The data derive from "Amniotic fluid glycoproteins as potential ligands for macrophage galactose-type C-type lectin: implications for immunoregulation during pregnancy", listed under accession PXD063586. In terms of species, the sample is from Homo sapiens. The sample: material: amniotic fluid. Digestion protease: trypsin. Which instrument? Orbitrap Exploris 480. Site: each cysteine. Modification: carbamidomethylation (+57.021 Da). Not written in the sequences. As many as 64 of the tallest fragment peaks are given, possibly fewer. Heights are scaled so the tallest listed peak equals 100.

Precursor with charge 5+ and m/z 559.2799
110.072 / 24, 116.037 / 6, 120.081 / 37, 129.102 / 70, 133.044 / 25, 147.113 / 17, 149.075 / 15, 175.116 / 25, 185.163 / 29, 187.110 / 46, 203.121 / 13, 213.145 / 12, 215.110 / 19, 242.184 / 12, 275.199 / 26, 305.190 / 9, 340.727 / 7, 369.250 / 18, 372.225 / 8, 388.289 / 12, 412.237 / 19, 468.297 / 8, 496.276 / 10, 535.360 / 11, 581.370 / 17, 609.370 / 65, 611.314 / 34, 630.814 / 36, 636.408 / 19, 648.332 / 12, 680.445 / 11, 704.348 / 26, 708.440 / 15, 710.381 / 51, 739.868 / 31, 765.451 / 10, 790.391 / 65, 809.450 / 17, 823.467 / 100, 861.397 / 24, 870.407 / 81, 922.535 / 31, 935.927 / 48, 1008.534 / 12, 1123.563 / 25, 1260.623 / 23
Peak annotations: y1 +K (147.11); y3 +LK (388.29); y4 +F (535.36); y5 +T (636.41); y6 +E (765.45); y8 +NE (1008.53); y9 +D (1123.56); y10 +H (1260.62); y10^2+ (630.81); y11^2+ +F (704.35); y12^2+ +A (739.87); y13^2+ +T (790.39); y14^2+ +C (870.41); y15^2+ +M (935.93); b5 (609.37); b5^2+ (305.19); b6 +V (708.44); b7 +D (823.47); b7^2+ (412.24); b8 +V (922.54); y1-H2O (129.10); y14-H2O^2+ (861.40); a2 (185.16); a6 (680.45); Imm-H (110.07); Imm-F (120.08); Imm-C(cam) (133.04)
Best match: LVRPE(me)VDVMCTAFHDNEETFLKK
Match confidence: weak, 60%
Not ruled out: LVR(me)PEVDVMCTAFHDNEETFLKK (very weak, 30%)
The doubt is over which residue is modified.
Source protein: Albumin (ALB, P02768); Protein positions: 139-161; Protein's organism: Homo sapiens; Precursor neutral mass: 2791.363 Da